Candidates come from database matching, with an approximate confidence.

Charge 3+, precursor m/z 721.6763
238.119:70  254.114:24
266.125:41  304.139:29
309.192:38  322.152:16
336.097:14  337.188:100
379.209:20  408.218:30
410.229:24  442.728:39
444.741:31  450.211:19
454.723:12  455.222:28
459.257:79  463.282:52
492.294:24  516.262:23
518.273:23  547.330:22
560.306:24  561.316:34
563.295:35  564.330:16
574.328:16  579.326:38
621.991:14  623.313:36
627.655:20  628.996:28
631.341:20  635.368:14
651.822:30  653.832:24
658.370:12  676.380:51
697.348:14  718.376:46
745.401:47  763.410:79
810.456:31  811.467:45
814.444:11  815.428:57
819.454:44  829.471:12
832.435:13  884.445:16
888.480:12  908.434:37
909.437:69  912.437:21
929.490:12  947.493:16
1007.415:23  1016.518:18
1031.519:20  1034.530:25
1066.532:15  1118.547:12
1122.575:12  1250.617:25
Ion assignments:
y4: 459.257
y5 +T: 560.306
y6 +A: 631.341
y7 +S: 718.376
y8 +P: 815.428
y8++: 408.218
b3 +SPH: 322.152
b4 +Q: 450.211
b5 +L: 563.295
b6 +L: 676.380
b7 +S: 763.410
b9 +PS: 947.493
b10 +S: 1034.530
y9-H3PO4: 884.445
y9-H3PO4++: 442.728
y10-H3PO4: 1031.519
y10-H3PO4++: 516.262
y11-H3PO4: 1118.547
y13-H3PO4++: 651.822
y17-H2O++: 912.437
b3-H2O: 304.139
b6-H2O: 658.370
b7-H2O: 745.401
b9-H2O: 929.490
b10-H2O: 1016.518
b12-H3PO4: 1250.617
int HQ: 266.125
int HQL: 379.209
int HQLL: 492.294
Peptide matches:
1. SPHQLLSPSSFS(ph)PSATPSQK: 99%
PTMs: phosphorylation on S12 | Chemical formula: C91H144N25O34P | Share of listed intensity explained: 47% | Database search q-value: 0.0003 | Protein match: DNA polymerase alpha subunit B (POLA2, Q14181) | Organism: Homo sapiens | Precursor neutral mass: 2162.007 Da | Order not shown by the fragments: S1-H3, P8-S9, F11-S12, P17-K20

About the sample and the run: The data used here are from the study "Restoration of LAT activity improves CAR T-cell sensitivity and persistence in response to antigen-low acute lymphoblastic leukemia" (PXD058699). Sample species: Homo sapiens. Experimental condition: strain: Jurkat (CD22BBz CAR clone) co-incubated with NALM6; material: cells; time: 15 min co-incubation; extract: phosphopeptides (TiO2 and Fe-NTA enrichment); fraction: high pH fraction 6. Protease for the digest: trypsin. Peptides were fragmented with HCD and the spectra were recorded on Q Exactive HF-X.